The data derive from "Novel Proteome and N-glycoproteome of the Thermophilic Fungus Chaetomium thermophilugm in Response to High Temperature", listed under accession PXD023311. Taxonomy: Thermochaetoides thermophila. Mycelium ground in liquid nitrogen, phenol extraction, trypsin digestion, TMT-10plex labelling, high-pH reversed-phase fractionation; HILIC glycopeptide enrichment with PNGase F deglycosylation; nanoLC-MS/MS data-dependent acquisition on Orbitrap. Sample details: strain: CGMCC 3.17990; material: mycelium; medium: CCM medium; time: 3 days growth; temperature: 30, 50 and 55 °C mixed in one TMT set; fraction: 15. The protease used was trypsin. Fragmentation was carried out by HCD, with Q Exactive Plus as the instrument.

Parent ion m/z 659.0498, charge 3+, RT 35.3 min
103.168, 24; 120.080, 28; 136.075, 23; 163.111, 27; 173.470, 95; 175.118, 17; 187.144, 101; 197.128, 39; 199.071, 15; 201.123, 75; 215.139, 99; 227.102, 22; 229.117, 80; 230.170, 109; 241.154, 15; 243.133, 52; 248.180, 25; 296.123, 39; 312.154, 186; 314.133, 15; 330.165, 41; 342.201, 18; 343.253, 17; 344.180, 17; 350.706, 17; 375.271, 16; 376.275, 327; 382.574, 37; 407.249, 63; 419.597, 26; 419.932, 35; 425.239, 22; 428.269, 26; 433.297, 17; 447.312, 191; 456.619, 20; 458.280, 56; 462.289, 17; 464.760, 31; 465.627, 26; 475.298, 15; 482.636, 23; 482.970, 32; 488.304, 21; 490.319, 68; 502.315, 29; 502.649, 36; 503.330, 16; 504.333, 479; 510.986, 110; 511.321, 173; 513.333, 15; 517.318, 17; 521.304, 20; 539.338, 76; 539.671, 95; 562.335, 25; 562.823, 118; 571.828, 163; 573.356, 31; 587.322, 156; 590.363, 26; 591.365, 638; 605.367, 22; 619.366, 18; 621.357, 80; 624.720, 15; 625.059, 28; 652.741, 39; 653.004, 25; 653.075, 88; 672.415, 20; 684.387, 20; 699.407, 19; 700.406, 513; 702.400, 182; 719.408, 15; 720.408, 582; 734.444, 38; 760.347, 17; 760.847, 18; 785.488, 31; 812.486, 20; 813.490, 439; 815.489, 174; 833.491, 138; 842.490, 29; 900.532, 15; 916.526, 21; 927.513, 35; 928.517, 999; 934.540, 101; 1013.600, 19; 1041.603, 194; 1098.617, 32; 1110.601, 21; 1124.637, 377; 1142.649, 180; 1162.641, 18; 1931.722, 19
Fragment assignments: 376.275 (y1) | 447.312 (y2) | 504.333 (y3) | 591.365 (y4) | 720.408 (y5) | 833.491 (y6) | 934.540 (y7) | 1162.641 (y9) | 343.253 (b1) | 458.280 (b2) | 587.322 (b3) | 700.406 (b4) | 813.490 (b5) | 928.517 (b6) | 1041.603 (b7) | 1142.649 (b8) | 573.356 (y4-18) | 702.400 (y5-18) | 916.526 (y7-18) | 1124.637 (b8-18) | 672.415 (a4) | 1013.600 (a7) | 187.144 (internal-IT-28) | 197.128 (internal-IT-18) | 201.123 (internal-ID-28) | 215.139 (internal-IT) | 229.117 (internal-ID) | 243.133 (internal-EL) | 312.154 (internal-DIT-18) | 330.165 (internal-DIT) | 342.201 (internal-LID) | 344.180 (internal-TIE) | 230.170 (intact tag)
Matches:
* [+229.1629]-LDELIDITIESGAK[+229.1629] - 99%
Calculated mass: 1974.1291 Da
Error: -0.8 ppm
Share of listed intensity explained: 71%
Bonds covered: 13 of 13
Measured neutral mass: 1974.128 Da
Order not fixed by the main ion series: none